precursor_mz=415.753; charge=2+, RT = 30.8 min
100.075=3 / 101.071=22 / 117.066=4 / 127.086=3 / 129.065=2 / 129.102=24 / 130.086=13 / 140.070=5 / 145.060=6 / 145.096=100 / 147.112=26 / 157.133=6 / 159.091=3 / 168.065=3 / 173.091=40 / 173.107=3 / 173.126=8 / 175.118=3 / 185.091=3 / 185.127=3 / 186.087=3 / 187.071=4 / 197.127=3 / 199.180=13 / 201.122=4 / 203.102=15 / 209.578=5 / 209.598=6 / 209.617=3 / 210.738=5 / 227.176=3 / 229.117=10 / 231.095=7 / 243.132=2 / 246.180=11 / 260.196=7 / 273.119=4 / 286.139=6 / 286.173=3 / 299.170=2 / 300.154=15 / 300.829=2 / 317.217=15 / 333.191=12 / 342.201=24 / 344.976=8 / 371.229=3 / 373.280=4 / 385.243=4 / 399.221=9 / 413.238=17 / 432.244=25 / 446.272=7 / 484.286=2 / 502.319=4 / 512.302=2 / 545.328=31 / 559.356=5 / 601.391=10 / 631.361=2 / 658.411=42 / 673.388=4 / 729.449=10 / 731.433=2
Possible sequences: {"TALLDAVK": "50%", "TALIDAVK": "50%"}
I/L variants: identical fragment masses.
Measured neutral mass: 829.491 Da
Peak identities (best match):
  129.102 y1-H2O
  130.086 y1-NH3
  145.096 a2
  147.112 y1
  157.133 internal-AL-CO
  173.091 b2
  185.127 internal-AL
  187.071 internal-DA
  199.180 internal-LL-CO
  201.122 internal-LD-CO
  227.176 internal-LL
  229.117 internal-LD
  246.180 y2
  286.139 internal-DAV
  286.173 b3
  300.154 internal-LDA
  317.217 y3
  342.201 internal-LLD
  399.221 internal-LDAV
  413.238 internal-ALLD
  432.244 y4
  545.328 y5
  658.411 y6
  729.449 y7

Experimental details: The peptides come from proteins digested with trypsin. What were the spectra measured on? Q Exactive HF.